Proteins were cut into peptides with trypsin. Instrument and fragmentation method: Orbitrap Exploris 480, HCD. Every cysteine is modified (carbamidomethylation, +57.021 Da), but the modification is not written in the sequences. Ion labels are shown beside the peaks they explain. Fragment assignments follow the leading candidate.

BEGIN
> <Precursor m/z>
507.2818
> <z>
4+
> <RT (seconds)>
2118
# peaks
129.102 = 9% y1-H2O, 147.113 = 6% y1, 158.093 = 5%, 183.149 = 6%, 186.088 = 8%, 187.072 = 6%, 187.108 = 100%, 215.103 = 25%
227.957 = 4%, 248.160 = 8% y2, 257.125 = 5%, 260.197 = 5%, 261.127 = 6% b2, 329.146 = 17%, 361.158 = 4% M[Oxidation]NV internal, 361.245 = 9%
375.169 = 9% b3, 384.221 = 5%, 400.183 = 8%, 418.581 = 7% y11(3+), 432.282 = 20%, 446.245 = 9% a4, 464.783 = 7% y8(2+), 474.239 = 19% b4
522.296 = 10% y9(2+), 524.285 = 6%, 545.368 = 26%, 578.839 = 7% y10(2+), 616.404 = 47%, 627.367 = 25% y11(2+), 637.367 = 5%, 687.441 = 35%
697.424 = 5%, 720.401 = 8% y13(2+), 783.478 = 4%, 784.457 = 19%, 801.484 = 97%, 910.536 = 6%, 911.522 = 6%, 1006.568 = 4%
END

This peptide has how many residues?
The peptide has 18 residues.

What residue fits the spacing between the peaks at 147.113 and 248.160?
A residue mass of 101.048, that of threonine (T), matches the observed gap of 101.047.

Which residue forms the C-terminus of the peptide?
K (lysine).

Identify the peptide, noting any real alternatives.
- IM[Oxidation]NVIGEPIDERGPIKTK: high

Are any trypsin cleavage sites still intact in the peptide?
Yes; the enzyme missed 2, after R12 and K16.

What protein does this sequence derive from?
ATP synthase F(1) complex catalytic subunit beta, mitochondrial (Atp5f1b, P56480, Mus musculus), residues 144 to 161 (other genes whose proteins hold it: 1).

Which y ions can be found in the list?
y1, y2, y8, y9, y10, y11 and y13.

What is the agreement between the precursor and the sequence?
The calculated m/z comes out at 507.2805, for an error of +2.6 ppm.